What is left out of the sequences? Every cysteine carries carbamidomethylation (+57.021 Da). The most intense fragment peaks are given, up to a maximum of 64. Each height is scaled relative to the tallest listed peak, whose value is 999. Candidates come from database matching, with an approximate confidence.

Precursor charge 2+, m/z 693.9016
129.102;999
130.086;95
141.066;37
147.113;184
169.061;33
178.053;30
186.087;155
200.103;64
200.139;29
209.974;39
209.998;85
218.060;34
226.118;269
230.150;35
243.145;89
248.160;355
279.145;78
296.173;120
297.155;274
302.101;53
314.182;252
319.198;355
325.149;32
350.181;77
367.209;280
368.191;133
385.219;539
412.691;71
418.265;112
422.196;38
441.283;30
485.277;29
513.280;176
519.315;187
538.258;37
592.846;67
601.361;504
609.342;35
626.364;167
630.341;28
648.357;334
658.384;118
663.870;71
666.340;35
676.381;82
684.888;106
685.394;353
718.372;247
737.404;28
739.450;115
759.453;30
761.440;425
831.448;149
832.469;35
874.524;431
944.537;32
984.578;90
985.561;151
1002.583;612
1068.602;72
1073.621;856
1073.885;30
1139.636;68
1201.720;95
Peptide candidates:
* ANKAQLIETVATK - near certain
Modifications: none
Chemical formula: C60H107N17O20
Theoretical neutral mass: 1385.7878 Da
Explained intensity: 84%
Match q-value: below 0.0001
Protein match: DNA-binding protein HU (BSQ49_06365, A0A3Q8CC97)
Position in protein: 2-14
Observed mass: 1385.789 Da
Order not shown by the fragments: none
Fragment assignments: 129.10 y1-H2O, 1073.62 y10, 1002.58 y9, 385.22 b4, 601.36 y11++, 874.52 y8, 761.44 y7, 248.16 y2, 319.20 y3, 685.39 precursor-NH3++, 648.36 y6, 367.21 b4-H2O, 297.16 b3-NH3, 314.18 b3, 519.32 y5, 147.11 y1, 513.28 b5, 626.36 b6, 186.09 b2, 985.56 y9-NH3, 368.19 b4-NH3, 296.17 b3-H2O, 658.38 y12++, 739.45 b7, 418.27 y4, 130.09 y1-NH3, 1201.72 y11, 984.58 y9-H2O, 243.15 int(NK), 1068.60 b10, 1139.64 b11, 592.85 y11-NH3++, 200.10 int(AQ), 609.34 b6-NH3, 230.15 y2-H2O, 169.06 b2-NH3, 441.28 int(KAQL), 200.14 int(KA), 485.28 b9++, 630.34 y6-H2O

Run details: Cultures TCA-precipitated, acetone washed, urea lysis with glass-bead disruption, DTT reduction, chloroacetamide alkylation, trypsin digestion, C18 desalting; nanoLC C18 120 min gradient on Q Exactive HF, data-dependent HCD, label-free. The proteins had been digested by trypsin. MS2 spectra: HCD, acquired on Q Exactive HF.